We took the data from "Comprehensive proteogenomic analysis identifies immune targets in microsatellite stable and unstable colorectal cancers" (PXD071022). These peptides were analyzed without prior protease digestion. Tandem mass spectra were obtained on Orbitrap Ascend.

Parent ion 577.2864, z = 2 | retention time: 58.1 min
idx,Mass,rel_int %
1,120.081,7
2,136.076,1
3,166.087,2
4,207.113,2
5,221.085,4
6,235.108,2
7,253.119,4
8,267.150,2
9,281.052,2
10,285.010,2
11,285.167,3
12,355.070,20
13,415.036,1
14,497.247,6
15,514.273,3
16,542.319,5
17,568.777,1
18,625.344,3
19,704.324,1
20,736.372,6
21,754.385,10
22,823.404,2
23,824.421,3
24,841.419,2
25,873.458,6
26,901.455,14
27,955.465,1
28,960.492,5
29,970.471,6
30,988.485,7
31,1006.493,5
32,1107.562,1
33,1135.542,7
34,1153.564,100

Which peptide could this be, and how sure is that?
RQPDKEFSF
P(correct): 0.99

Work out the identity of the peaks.
y1+ +F at 166.087, y2+ +S at 253.119, b2+ +RQ at 285.167, b4+ +PD at 497.247, b5+ +K at 625.344, b6+ +E at 754.385, b7+ +F at 901.455, b8+ +S at 988.485, y2-H2O+ at 235.108, b6-H2O+ at 736.372, b8-H2O+ at 970.471, a7+ at 873.458, a8+ at 960.492, precursor-NH3++ at 568.777, precursor+ at 1153.564, int. PDKEFS at 704.324, F immonium at 120.081

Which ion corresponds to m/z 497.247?
Identity of m/z 497.247: b4+ - the first 4 residues (RQPD), charge 1+.

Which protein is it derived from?
Cdc42 effector protein 4 (CDC42EP4, Q9H3Q1), residues 337 to 345.

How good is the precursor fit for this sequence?
Using the theoretical m/z of 577.2855, one obtains an error of +1.6 ppm.

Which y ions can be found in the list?
y1 and y2.